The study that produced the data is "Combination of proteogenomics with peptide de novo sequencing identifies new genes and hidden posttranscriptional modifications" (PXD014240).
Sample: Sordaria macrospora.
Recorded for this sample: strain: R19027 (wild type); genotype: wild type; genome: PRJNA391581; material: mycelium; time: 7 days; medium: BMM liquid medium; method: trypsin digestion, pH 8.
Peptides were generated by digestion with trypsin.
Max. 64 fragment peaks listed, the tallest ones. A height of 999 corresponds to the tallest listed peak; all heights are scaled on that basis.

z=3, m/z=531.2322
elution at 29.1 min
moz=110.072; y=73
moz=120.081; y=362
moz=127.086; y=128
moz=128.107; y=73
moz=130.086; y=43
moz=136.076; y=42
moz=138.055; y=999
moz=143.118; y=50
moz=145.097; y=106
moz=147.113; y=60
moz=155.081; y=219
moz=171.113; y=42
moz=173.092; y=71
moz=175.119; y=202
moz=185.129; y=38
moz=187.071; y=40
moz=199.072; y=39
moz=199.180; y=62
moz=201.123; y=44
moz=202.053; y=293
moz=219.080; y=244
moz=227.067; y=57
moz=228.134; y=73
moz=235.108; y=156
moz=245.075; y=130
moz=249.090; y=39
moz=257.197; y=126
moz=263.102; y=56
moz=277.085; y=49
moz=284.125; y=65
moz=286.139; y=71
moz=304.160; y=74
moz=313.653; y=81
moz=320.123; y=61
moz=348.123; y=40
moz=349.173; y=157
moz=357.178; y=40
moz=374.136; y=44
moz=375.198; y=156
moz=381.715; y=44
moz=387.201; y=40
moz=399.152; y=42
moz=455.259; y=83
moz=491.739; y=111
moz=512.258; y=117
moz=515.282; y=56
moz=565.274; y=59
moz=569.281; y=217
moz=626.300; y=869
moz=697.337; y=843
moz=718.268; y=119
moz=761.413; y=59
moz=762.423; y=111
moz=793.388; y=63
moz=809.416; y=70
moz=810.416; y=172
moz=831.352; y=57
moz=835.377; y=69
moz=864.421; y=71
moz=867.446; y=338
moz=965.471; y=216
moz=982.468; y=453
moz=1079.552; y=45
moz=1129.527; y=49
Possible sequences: {"AM(+15.99)EDFN(+0.98)GLAGGHAER": "99%"}
Mods: oxidation on M2 and deamidation on N6; Elemental formula: C65H98N20O25S; Error: +0.9 ppm; Explained intensity: 66%; Bonds covered: 13 of 14; Taxon: Sordaria macrospora; Measured neutral mass: 1590.675 Da; Order not shown by the fragments: A1-M2
Peaks accounted for: imm. H at 110.072, imm. F at 120.081, internal GL-CO at 143.118, b2-CH4SO at 155.081, internal GL at 171.113, y1 at 175.119, internal LA at 185.129, b2 at 219.080, internal ED-H2O at 227.067, internal DF-CO at 235.108, internal ED at 245.075, internal M(+15.99)E-CO at 249.090, internal DF at 263.102, internal M(+15.99)E at 277.085, b3-CH4SO at 284.125, internal N(+0.98)GL at 286.139, y2 at 304.160, y6++ at 313.653, a3 at 320.123, b3 at 348.123, y7++ at 349.173, internal N(+0.98)GLA at 357.178, y3 at 375.198, b4-CH4SO at 399.152, y10++ at 491.739, y4 at 512.258, y11++ at 565.274, y5 at 569.281, y6 at 626.300, y7 at 697.337, b7-CH4SO at 718.268, y8-NH3 at 793.388, y8 at 810.416, b8-CH4SO at 831.352, y9 at 867.446, y10 at 982.468, y11 at 1129.527